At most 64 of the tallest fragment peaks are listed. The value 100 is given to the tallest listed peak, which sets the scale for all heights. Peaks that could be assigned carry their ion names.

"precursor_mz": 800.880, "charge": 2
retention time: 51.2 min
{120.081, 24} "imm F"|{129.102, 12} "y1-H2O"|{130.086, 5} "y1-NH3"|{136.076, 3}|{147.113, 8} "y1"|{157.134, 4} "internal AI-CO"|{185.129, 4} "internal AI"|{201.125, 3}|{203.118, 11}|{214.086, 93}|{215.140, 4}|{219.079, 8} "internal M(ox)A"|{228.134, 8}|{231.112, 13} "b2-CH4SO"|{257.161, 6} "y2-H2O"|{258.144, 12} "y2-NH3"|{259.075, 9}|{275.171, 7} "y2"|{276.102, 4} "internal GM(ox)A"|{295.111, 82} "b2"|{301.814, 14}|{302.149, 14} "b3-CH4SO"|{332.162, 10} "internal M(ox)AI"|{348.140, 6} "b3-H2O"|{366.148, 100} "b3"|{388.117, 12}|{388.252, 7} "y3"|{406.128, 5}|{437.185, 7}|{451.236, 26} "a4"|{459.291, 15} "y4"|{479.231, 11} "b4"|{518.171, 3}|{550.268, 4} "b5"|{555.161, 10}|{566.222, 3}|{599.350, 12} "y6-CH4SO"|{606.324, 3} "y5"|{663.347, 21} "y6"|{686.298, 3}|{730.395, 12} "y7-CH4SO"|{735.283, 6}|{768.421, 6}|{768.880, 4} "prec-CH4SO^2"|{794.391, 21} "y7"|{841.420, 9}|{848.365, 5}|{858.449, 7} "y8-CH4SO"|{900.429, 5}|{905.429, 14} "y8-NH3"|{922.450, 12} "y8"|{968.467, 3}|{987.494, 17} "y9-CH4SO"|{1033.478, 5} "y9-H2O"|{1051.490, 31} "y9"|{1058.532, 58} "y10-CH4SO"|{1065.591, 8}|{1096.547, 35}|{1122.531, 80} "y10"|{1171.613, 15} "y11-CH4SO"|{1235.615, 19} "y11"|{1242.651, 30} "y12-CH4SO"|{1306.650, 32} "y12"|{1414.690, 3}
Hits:
* FM(ox)AIAEQMGM(ox)ALQK [confident]
Elemental formula: C68H113N17O21S3
Calculated monoisotopic mass: 1599.7459 Da
Explained intensity: 74%
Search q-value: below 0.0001
Species: Sordaria macrospora
Precursor neutral mass: 1599.745 Da
Order taken from the database: F1-M2
Probably mixed in: EM(ox)EVPVTIYSSDSK, charge 2, m/z 800.88; its peaks: b3 = 406.128, y6 = 686.298, y8 = 900.429, y10 = 1096.547

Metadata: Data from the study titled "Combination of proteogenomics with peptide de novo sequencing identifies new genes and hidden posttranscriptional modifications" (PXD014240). The sample was taken from Sordaria macrospora. Sample details: strain: R19027 (wild type); genotype: wild type; genome: PRJNA391581; material: mycelium; time: 7 days; medium: BMM liquid medium; method: trypsin digestion, pH 8. For digestion, trypsin was used.